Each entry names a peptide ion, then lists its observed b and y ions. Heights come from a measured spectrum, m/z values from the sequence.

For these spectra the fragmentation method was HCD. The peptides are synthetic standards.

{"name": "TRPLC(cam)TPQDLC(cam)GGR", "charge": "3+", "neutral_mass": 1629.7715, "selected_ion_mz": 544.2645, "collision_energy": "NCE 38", "mz": [175.119,225.100,232.140,234.650,258.156,289.162,314.665,355.209,365.189,403.185,449.193,451.711,468.293,502.235,562.277,628.324,677.304,687.319,729.371,805.362,902.415,954.483,1003.463,1069.510,1163.493], "h": [300,30,40,20,380,340,90,30,50,30,809,240,699,20,869,360,999,20,490,380,639,30,50,140,10], "assignment": ["y(1)","y(4)^2","y(2)","b(4)^2","b(2)","y(3)","b(5)^2","b(3)","b(6)^2","y(7)^2","y(4)","y(8)^2","b(4)","y(9)^2","y(5)","b(5)","y(6)","y(12)^2","b(6)","y(7)","y(8)","b(8)","y(9)","b(9)","y(10)"]}

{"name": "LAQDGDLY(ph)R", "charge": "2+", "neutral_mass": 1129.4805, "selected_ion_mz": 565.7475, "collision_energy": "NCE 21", "mz": [175.119,185.128,313.187,352.144,418.149,428.214,473.687,509.206,531.233,600.262,646.260,703.281,713.346,818.308,946.367,1017.404], "h": [40,210,180,10,100,150,999,280,110,40,80,320,10,559,150,110], "assignment": ["y(1)","b(2)","b(3)","y(5)^2","y(2)","b(4)","y(7)^2","y(8)^2","y(3)","b(6)","y(4)","y(5)","b(7)","y(6)","y(7)","y(8)"]}

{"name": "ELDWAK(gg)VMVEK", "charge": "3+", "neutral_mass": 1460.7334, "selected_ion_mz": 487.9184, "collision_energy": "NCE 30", "mz": [147.113,243.134,253.636,276.155,303.170,358.161,375.224,424.239,459.758,506.264,552.797,605.333,610.311,615.277,847.471,857.415,918.508], "h": [350,70,50,500,30,130,509,320,220,999,110,839,60,100,130,20,180], "assignment": ["y(1)","b(2)","y(4)^2","y(2)","y(5)^2","b(3)","y(3)","y(6)^2","y(7)^2","y(4)","y(8)^2","y(5)","y(9)^2","b(5)","y(6)","b(6)","y(7)"]}